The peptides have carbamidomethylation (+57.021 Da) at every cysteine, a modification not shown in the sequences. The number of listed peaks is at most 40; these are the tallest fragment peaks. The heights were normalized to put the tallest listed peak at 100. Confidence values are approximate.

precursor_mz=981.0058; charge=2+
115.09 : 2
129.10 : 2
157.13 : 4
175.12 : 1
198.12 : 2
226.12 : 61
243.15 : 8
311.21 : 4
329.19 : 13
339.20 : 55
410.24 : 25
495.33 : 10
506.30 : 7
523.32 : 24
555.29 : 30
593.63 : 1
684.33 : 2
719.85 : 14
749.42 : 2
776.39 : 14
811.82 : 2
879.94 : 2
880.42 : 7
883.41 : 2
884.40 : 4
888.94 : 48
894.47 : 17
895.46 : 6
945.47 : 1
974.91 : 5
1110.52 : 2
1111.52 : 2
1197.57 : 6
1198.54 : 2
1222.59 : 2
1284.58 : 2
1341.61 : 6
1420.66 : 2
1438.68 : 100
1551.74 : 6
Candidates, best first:
1) ALPQLPGSSSEPLEPEPGR (confidence 0.99)
Elemental formula: C85H137N23O30; Theoretical neutral mass: 1959.9902 Da; Error: +3.5 ppm; Source protein: Prolyl hydroxylase EGLN2 (EGLN2, Q96KS0); Precursor neutral mass: 1959.997 Da
Explained peaks:
1438.68 y14
226.12 internal PQ
339.20 internal LPQ
888.94 y17²⁺
555.29 y5
410.24 b4
523.32 b5
894.47 y8
719.85 y14²⁺
776.39 y15²⁺
329.19 y3
495.33 a5
506.30 b5-NH3
880.42 y17-NH3²⁺
1197.57 y11
157.13 a2
198.12 internal PQ-CO
1420.66 y14-H2O
684.33 y6
879.94 y17-H2O²⁺
175.12 y1

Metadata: Sample species: Homo sapiens. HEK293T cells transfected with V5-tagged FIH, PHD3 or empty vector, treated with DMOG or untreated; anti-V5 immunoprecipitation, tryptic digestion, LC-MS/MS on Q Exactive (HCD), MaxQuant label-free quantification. The sample: strain: HEK293T; medium: DMEM with 10% fetal calf serum and 2 mM glutamine; method: Q Exactive, HCD, label-free. The fragments were produced by HCD.